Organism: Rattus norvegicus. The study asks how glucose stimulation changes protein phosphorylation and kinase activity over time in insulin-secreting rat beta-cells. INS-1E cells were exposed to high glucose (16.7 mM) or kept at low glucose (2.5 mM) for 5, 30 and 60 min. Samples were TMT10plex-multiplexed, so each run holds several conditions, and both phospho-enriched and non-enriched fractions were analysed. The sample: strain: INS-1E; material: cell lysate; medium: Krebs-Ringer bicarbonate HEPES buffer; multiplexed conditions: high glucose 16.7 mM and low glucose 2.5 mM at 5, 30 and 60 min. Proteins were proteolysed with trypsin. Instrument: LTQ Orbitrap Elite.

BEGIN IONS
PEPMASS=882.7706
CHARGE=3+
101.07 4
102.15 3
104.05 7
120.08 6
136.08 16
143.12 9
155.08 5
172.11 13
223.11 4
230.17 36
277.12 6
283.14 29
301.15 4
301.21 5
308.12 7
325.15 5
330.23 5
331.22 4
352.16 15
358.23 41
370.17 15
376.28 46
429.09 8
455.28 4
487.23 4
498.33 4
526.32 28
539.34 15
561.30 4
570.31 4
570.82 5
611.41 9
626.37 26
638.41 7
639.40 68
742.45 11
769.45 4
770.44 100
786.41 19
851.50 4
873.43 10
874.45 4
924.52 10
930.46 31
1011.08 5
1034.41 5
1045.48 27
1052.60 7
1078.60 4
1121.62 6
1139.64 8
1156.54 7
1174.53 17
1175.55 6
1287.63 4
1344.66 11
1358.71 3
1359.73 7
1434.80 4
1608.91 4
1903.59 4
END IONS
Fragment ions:
  376.28 y1 +K(tmt)
  539.34 y2 +Y
  626.37 y3 +S
  786.41 y4 +C(cam)
  873.43 y5 +S
  930.46 y6 +G
  1045.48 y7 +D
  1174.53 y8 +E
  358.23 b1 +(tmt)-Q
  455.28 b2 +P
  526.32 b3 +A
  639.40 b4 +I
  770.44 b5 +M
  924.52 b7 +PG
  330.23 a1
  498.33 a3
  611.41 a4
  742.45 a5
  155.08 internal-PG
  283.14 internal-PGQ
  308.12 internal-SYG
  370.17 internal-PGQS
  101.07 Q immonium
  104.05 M immonium
  136.08 Y immonium
  230.17 tag ion
Top candidate: (tmt)-QPAIMPGQSYGLEDGSC(cam)SYK(tmt) - secure, 99%
PTMs: a TMT 6/10/11-plex tag on the N-terminus, carbamidomethylation on C17 and a TMT 6/10/11-plex tag on K20
Monoisotopic mass: 2645.2871 Da
Explained intensity: 74%
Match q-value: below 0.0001
Neutral mass: 2645.290 Da
Order not shown by the fragments: P6-G7, Q8-L12